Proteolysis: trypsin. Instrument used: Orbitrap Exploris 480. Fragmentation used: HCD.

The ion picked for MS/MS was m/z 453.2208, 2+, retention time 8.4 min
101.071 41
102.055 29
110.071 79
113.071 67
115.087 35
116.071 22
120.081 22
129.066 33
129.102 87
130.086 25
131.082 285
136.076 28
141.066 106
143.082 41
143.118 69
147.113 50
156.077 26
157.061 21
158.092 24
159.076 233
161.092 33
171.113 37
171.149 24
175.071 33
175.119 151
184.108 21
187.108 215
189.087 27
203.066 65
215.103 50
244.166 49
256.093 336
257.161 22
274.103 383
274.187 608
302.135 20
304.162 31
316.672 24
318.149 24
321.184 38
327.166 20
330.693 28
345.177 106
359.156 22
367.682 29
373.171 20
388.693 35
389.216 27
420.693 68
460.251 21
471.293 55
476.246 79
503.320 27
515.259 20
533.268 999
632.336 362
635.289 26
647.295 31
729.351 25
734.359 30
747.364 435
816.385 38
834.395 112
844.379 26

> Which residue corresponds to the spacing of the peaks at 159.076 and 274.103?
The residue mass of aspartate (D) is 115.027, which matches the gap of 115.027.

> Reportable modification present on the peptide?
The answer is no.

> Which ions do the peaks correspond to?
y1 +R at 175.119, y2 +V at 274.187, y3 +D at 389.216, y4 +S at 476.246, y5 +G at 533.268, y6 +V at 632.336, y6(2+) at 316.672, y7 +D at 747.364, y8 +S at 834.395, b2 +AS at 159.076, b3 +D at 274.103, b4 +V at 373.171, y1-NH3 at 158.092, y2-NH3 at 257.161, y5-H2O at 515.259, y7-H2O at 729.351, y8-H2O at 816.385, b2-H2O at 141.066, b3-H2O at 256.093, a2 at 131.082, a4 at 345.177, internal SD-CO at 175.071, internal DV-CO at 187.108, internal SD at 203.066, internal DV at 215.103, internal SDV at 302.135, internal SDVG at 359.156

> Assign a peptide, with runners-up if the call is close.
ASDVGSDVR - confident, 99%

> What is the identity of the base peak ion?
Ion y5 is the peak at m/z 533.268: the last 5 residues (GSDVR), charge 1+.